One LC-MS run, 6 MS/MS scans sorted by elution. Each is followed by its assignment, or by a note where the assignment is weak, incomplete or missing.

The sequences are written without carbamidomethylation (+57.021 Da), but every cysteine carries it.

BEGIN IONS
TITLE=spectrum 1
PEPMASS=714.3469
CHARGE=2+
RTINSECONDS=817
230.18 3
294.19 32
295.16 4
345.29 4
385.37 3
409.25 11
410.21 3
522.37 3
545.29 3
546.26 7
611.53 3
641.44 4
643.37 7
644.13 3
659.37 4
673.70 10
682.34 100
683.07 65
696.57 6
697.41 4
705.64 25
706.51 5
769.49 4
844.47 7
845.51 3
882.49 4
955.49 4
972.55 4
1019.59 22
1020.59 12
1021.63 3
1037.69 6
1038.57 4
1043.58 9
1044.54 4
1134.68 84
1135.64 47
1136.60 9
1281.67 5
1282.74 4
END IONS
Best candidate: AALEAQNALHN(deam)M(ox)K
Confidence: almost certain
Competing matches: none close
Calculated mass: 1426.6875 Da
Protein match: CUGBP Elav-like family member 1 (CELF1, Q92879)
Position in protein: 71-83
Peak identities:
* 294.19 = y2
* 385.37 = b4
* 409.25 = y3
* 410.21 = y3 isotope
* 522.37 = y9++
* 546.26 = y4
* 643.37 = y11++
* 659.37 = y5
* 705.64 = prec-H2O++
* 769.49 = b8
* 844.47 = y7
* 845.51 = y7 isotope
* 882.49 = b9
* 955.49 = y8-NH3
* 972.55 = y8
* 1019.59 = b10
* 1020.59 = b10 isotope
* 1043.58 = y9
* 1044.54 = y9 isotope
* 1134.68 = b11
* 1135.64 = b11 isotope
* 1281.67 = b12
* 1282.74 = b12 isotope

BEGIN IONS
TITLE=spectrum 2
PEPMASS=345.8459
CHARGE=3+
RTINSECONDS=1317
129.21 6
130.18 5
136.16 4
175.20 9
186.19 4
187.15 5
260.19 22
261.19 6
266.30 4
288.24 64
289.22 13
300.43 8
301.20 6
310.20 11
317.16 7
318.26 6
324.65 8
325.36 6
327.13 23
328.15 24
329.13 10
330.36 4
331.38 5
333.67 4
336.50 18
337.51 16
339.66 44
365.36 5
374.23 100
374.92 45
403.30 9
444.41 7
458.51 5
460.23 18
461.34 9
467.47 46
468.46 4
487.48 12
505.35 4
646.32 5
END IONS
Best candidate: TQ(deam)GSRRSSR
Confidence: highly likely
Competing matches: none close
Calculated mass: 1034.5217 Da
Protein match: DNA mismatch repair protein Msh6 (MSH6, P52701)
Position in protein: 235-243
Peak identities:
* 175.20 = y1
* 260.19 = a3
* 266.30 = b5++
* 288.24 = b3
* 374.92 = y6++
* 403.30 = y7++
* 467.47 = y8++
* 505.35 = y4

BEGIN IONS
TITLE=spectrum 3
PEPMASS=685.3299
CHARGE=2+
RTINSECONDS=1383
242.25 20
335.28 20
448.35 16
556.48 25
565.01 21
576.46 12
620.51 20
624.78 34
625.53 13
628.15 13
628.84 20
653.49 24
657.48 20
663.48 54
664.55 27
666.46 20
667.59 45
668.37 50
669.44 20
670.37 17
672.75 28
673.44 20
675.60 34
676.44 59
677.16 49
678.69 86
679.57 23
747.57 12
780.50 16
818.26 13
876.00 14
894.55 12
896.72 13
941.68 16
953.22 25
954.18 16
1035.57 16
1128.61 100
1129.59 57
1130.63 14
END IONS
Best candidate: IQSM(ox)NGFQIGMK
Confidence: almost certain
Competing matches: none close
Calculated mass: 1368.6530 Da
Protein match: CUGBP Elav-like family member 1 (CELF1, Q92879)
Position in protein: 459-470
Peak identities:
* 242.25 = b2
* 335.28 = y3
* 448.35 = y4
* 565.01 = y10++
* 576.46 = y5
* 628.84 = y11++
* 676.44 = prec-H2O++
* 780.50 = y7
* 894.55 = y8
* 1035.57 = b9
* 1128.61 = y10
* 1129.59 = y10 isotope

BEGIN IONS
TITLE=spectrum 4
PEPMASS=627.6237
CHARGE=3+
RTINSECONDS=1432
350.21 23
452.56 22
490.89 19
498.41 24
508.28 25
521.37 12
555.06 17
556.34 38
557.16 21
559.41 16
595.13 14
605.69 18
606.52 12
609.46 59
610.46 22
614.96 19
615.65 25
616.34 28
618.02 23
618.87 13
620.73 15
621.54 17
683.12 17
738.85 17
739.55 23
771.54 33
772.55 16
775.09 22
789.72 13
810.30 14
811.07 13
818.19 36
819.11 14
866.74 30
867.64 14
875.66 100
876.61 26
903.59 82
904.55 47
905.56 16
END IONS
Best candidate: MN(deam)GTLDHPDQPDLDAIK
Confidence: highly likely
Competing matches: none close
Calculated mass: 1879.8622 Da
Protein match: CUGBP Elav-like family member 1 (CELF1, Q92879)
Position in protein: 1-17
Peak identities:
* 556.34 = y10++
* 559.41 = y5
* 738.85 = y13++
* 771.54 = y7
* 772.55 = y7 isotope
* 789.72 = y14++
* 818.19 = y15++
* 875.66 = y16++

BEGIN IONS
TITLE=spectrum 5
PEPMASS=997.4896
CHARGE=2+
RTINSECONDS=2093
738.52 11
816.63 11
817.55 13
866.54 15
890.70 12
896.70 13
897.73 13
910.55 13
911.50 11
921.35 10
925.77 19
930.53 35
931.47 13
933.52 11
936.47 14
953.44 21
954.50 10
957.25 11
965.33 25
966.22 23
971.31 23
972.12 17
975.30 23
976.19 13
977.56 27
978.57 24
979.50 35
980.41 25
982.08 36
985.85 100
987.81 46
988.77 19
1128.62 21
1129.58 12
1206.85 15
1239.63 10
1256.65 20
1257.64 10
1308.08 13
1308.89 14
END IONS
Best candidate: PVSAQAAIQSMNGFQIGM(ox)K
Confidence: about even
Competing matches: PVSAQAAIQSM(ox)NGFQIGMK, less likely
Localization is not certain.
Peak identities (first sequence):
* 738.52 = b8
* 866.54 = b9
* 910.55 = y8
* 936.47 = b10-NH3
* 953.44 = b10
* 954.50 = b10 isotope
* 1128.62 = y10
* 1129.58 = y10 isotope
* 1239.63 = y11-NH3
* 1256.65 = y11
* 1257.64 = y11 isotope

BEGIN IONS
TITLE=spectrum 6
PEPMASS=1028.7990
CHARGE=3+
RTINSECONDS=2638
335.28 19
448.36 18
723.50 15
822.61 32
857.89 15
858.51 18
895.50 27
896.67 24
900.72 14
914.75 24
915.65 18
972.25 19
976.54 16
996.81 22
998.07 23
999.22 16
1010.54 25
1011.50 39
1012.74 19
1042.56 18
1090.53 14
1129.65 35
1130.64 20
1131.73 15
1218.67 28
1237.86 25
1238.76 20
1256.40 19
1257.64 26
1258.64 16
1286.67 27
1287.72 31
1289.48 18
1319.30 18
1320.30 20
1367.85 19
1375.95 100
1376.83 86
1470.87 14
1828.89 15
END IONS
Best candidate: CFGFVSYDNPVSAQAAIQSM(ox)N(deam)GFQIGMK
Confidence: highly likely
Competing matches: none close
Calculated mass: 3083.3827 Da
Protein match: CUGBP Elav-like family member 1 (CELF1, Q92879)
Position in protein: 443-470
Peak identities:
* 335.28 = y3
* 448.36 = y4
* 723.50 = y6
* 822.61 = b15++
* 857.89 = b16++
* 895.50 = y8
* 914.75 = b17++
* 976.54 = b8
* 998.07 = y19++
* 1042.56 = y9
* 1090.53 = b9
* 1129.65 = y10
* 1130.64 = y10 isotope
* 1237.86 = y23++
* 1257.64 = y11
* 1258.64 = y11 isotope
* 1286.67 = b11
* 1319.30 = b24++
* 1375.95 = b25++

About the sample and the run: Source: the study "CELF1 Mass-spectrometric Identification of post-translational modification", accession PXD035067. The biological material was derived from Homo sapiens. GFP-trap immunoprecipitation of GFP-CELF1, SDS-PAGE gel excision (50-120 kDa), trypsin or chymotrypsin digestion; nano-LC C18 45 min gradient, Orbitrap Fusion Lumos DDA top 30, CID ion trap MS/MS; Mascot search with phospho and GlyGly modifications. Conditions of this sample: strain: MCF-10A; material: cells, GFP-CELF1 immunoprecipitate gel band; genotype: overexpression of GFP-tagged wild-type CELF1; extract: trypsin digest. Digested with trypsin. Spectra were acquired by CID fragmentation; the instrument was Orbitrap Fusion Lumos. Low-resolution MS/MS; allow 0.5 m/z on fragment masses.